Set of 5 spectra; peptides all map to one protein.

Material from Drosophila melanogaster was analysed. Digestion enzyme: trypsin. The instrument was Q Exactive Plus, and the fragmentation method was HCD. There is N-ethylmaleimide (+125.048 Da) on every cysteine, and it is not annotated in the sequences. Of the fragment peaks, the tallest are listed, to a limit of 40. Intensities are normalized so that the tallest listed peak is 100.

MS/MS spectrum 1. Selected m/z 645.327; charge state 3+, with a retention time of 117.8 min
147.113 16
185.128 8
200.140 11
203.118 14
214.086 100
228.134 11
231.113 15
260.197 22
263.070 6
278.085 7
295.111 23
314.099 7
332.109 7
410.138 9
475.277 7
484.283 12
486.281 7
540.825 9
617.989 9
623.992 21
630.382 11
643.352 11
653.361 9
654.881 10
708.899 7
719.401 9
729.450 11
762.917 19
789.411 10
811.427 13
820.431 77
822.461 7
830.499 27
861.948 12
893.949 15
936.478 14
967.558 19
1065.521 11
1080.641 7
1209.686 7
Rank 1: FM[+15.9949]DSEVELHTVIQELK
How sure: near certain, 99%
Annotated peaks:
147.113 16 y1
185.128 8 ?
200.140 11 ?
203.118 14 ?
214.086 100 ?
228.134 11 ?
231.113 15 b2-CH4SO
260.197 22 y2
263.070 6 internal M[+15.9949]D
278.085 7 ?
295.111 23 b2
314.099 7 internal DSE-H2O
332.109 7 internal DSE
410.138 9 b3
475.277 7 y8-H2O++
484.283 12 y8++
486.281 7 ?
540.825 9 y9++
617.989 9 ?
623.992 21 p-CH4SO+++
630.382 11 y5
643.352 11 ?
653.361 9 ?
654.881 10 y11++
708.899 7 ?
719.401 9 y12++
729.450 11 y6
762.917 19 y13++
789.411 10 ?
811.427 13 y14-H2O++
820.431 77 y14++
822.461 7 ?
830.499 27 y7
861.948 12 y15-CH4SO++
893.949 15 y15++
936.478 14 ?
967.558 19 y8
1065.521 11 ?
1080.641 7 y9
1209.686 7 y10

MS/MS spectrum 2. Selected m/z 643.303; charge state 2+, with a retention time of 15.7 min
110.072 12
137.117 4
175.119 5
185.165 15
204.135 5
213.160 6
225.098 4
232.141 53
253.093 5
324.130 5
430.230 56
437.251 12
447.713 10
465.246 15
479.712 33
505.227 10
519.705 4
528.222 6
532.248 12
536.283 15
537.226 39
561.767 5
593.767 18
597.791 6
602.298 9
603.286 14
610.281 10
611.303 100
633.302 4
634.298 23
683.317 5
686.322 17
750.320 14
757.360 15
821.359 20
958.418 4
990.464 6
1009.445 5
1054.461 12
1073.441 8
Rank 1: VLDHAM[+15.9949]AGQDGR
How sure: near certain, 99%
Annotated peaks:
110.072 12 imm(H)
137.117 4 ?
175.119 5 y1
185.165 15 a2
204.135 5 ?
213.160 6 b2
225.098 4 internal DH-CO
232.141 53 y2
253.093 5 internal DH
324.130 5 internal DHA
430.230 56 ?
437.251 12 a4
447.713 10 y9-CH4SO++
465.246 15 b4
479.712 33 y9++
505.227 10 y10-CH4SO++
519.705 4 ?
528.222 6 y10-H2O++
532.248 12 y5
536.283 15 b5
537.226 39 y10++
561.767 5 y11-CH4SO++
593.767 18 y11++
597.791 6 ?
602.298 9 ?
603.286 14 y6
610.281 10 ?
611.303 100 p-CH4SO++
633.302 4 ?
634.298 23 p-H2O++
683.317 5 b6
686.322 17 y7-CH4SO
750.320 14 y7
757.360 15 y8-CH4SO
821.359 20 y8
958.418 4 y9
990.464 6 b10-CH4SO
1009.445 5 y10-CH4SO
1054.461 12 b10
1073.441 8 y10

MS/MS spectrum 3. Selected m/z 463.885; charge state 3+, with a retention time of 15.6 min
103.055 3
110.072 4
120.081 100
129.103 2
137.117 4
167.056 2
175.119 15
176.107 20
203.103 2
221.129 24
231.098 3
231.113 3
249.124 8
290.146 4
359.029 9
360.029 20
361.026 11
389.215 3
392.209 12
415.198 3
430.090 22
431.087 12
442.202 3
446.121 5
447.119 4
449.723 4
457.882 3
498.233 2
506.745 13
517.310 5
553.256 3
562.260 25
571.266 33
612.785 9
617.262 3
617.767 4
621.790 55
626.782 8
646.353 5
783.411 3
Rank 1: FTENDHEKVDR
How sure: near certain, 99%
Annotated peaks:
103.055 3 ?
110.072 4 imm(H)
120.081 100 imm(F)
129.103 2 ?
137.117 4 ?
167.056 2 ?
175.119 15 y1
176.107 20 ?
203.103 2 internal TE-CO
221.129 24 a2
231.098 3 internal TE
231.113 3 b2-H2O
249.124 8 b2
290.146 4 y2
359.029 9 ?
360.029 20 ?
361.026 11 ?
389.215 3 y3
392.209 12 y6++
415.198 3 ?
430.090 22 ?
431.087 12 ?
442.202 3 ?
446.121 5 ?
447.119 4 ?
449.723 4 y7++
457.882 3 p-H2O+++
498.233 2 y8-NH3++
506.745 13 y8++
517.310 5 y4
553.256 3 ?
562.260 25 y9-H2O++
571.266 33 y9++
612.785 9 y10-H2O++
617.262 3 ?
617.767 4 ?
621.790 55 y10++
626.782 8 ?
646.353 5 y5
783.411 3 y6

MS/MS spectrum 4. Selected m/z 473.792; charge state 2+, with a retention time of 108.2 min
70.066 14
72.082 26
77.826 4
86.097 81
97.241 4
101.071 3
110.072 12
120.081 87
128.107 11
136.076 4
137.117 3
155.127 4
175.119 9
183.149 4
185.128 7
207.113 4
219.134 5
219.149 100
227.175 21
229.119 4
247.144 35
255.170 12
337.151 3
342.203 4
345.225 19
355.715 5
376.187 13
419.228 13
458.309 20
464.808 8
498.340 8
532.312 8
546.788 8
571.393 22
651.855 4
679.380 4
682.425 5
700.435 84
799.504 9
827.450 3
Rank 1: FVEILGLR
How sure: near certain, 99%
Annotated peaks:
70.066 14 ?
72.082 26 imm(V)
77.826 4 ?
86.097 81 imm(L/I)
97.241 4 ?
101.071 3 ?
110.072 12 ?
120.081 87 imm(F)
128.107 11 ?
136.076 4 ?
137.117 3 ?
155.127 4 ?
175.119 9 y1
183.149 4 ?
185.128 7 ?
207.113 4 ?
219.134 5 ?
219.149 100 a2
227.175 21 internal IL
229.119 4 internal VE
247.144 35 b2
255.170 12 ?
337.151 3 ?
342.203 4 internal VEI
345.225 19 y3
355.715 5 ?
376.187 13 b3
419.228 13 ?
458.309 20 y4
464.808 8 ?
498.340 8 ?
532.312 8 ?
546.788 8 ?
571.393 22 y5
651.855 4 ?
679.380 4 ?
682.425 5 y6-H2O
700.435 84 y6
799.504 9 y7
827.450 3 ?

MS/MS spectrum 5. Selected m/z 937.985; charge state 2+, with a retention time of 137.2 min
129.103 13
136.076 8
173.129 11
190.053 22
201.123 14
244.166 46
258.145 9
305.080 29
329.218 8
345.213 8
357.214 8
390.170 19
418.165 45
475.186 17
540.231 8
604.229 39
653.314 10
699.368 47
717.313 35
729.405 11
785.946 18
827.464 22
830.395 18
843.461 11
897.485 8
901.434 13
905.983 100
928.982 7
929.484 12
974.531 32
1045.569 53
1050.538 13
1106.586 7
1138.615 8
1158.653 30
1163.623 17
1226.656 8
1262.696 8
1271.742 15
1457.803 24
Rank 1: [+42.0106]-M[+15.9949]DIGELLAFKPEQTPK
How sure: near certain, 99%
Annotated peaks:
129.103 13 y1-H2O
136.076 8 ?
173.129 11 ?
190.053 22 b1
201.123 14 ?
244.166 46 y2
258.145 9 ?
305.080 29 b2
329.218 8 ?
345.213 8 y3
357.214 8 ?
390.170 19 a3
418.165 45 b3
475.186 17 b4
540.231 8 b5-CH4SO
604.229 39 b5
653.314 10 b6-CH4SO
699.368 47 y6
717.313 35 b6
729.405 11 y13++
785.946 18 y14++
827.464 22 y7
830.395 18 b7
843.461 11 y15++
897.485 8 ?
901.434 13 b8
905.983 100 p-CH4SO++
928.982 7 p-H2O++
929.484 12 p-H2O++ M+1
974.531 32 y8
1045.569 53 y9
1050.538 13 ?
1106.586 7 ?
1138.615 8 ?
1158.653 30 y10
1163.623 17 ?
1226.656 8 ?
1262.696 8 ?
1271.742 15 y11
1457.803 24 y13

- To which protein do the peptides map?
  LD41978p (Dmel\CG11964, Q9VHJ7).

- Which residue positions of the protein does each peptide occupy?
  MDIGELLAFKPEQTPK (1-16), FMDSEVELHTVIQELK (134-149), VLDHAMAGQDGR (380-391), FVEILGLR (397-404), FTENDHEKVDR (454-464).

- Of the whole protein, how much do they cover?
  Together they cover 63 out of 581 residues (11%).